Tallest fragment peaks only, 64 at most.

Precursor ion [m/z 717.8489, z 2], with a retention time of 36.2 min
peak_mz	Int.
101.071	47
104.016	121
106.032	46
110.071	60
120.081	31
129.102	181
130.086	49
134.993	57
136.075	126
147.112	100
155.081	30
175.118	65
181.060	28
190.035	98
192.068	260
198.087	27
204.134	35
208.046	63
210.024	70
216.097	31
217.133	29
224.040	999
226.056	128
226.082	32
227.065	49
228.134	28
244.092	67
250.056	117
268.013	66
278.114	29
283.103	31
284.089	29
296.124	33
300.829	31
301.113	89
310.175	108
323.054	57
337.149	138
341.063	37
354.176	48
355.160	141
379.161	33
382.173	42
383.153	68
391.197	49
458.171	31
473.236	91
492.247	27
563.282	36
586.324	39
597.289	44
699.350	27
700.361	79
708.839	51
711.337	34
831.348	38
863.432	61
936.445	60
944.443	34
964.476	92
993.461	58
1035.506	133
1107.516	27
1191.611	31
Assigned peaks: a1 at 101.071, y1-H2O at 129.102, y1-NH3 at 130.086, Imm-Y at 136.075, y1 at 147.112, a2 at 216.097, b2-H2O at 226.082, b2-NH3 at 227.065, int GVA at 228.134, b2 at 244.092, b3-H2O at 283.103, b3-NH3 at 284.089, b3 at 301.113, y2 at 310.175, int TYN at 379.161, b4-H2O at 382.173, b4-NH3 at 383.153, int YNL at 391.197, y3 at 473.236, int TYNL at 492.247, y4 at 586.324, y5 at 700.361, precursor-H2O++ at 708.839, b8-H2O at 831.348, y6 at 863.432, b9-H2O at 944.443, y7 at 964.476, y8 at 1035.506, b10-H2O at 1107.516, y10 at 1191.611
Rank 1: QDGVATYNLYYK
Confidence: 0.99
Modified residues: none
Calculated mass: 1433.6827 Da
Intensity explained: 37%
Cleavages seen: 10 of 11
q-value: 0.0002
Precursor neutral mass: 1433.683 Da
Residues the ladder does not order: Q1-D2

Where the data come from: The peptides come from proteins digested with trypsin. Instrument used: Q Exactive HF.